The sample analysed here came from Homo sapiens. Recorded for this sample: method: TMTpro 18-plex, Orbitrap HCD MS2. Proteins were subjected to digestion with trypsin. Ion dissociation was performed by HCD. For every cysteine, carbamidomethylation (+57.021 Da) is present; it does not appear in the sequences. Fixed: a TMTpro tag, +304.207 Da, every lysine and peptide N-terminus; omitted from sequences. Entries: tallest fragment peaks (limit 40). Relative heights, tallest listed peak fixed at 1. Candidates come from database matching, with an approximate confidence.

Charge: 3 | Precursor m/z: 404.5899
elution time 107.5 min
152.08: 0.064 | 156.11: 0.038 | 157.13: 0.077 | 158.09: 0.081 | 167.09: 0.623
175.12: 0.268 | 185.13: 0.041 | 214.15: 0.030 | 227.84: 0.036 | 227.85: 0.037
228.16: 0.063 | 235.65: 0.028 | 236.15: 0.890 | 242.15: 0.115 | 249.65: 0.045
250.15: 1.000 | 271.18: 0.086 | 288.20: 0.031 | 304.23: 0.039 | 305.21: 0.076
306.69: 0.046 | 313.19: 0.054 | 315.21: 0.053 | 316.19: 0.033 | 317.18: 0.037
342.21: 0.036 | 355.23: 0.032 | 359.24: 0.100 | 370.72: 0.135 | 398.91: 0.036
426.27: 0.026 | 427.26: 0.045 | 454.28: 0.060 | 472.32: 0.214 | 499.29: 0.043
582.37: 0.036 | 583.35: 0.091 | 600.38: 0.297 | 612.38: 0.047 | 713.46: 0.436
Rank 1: AVHAGILAR (confidence 0.95)
PTMs: only the fixed ones; Formula: C48[13C]7H95N15[15N]2O13; Matched intensity: 29%; Protein: Bifunctional purine biosynthesis protein ATIC (ATIC, P31939); Neutral mass: 1210.748 Da; Specificity: one end was not made by the enzyme; Stretches of unproven order: A1-H3, L7-A8
Ion assignments: 600.38 [y6], 175.12 [y1], 472.32 [y4], 370.72 [b5^2], 242.15 [AGI internal], 359.24 [y3], 583.35 [y6-NH3], 158.09 [y1-NH3], 305.21 [cleaved tag], 612.38 [b3], 306.69 [b3^2], 427.26 [b6^2], 342.21 [b4^2], 398.91 [prec-NH3^3], 355.23 [AGIL internal]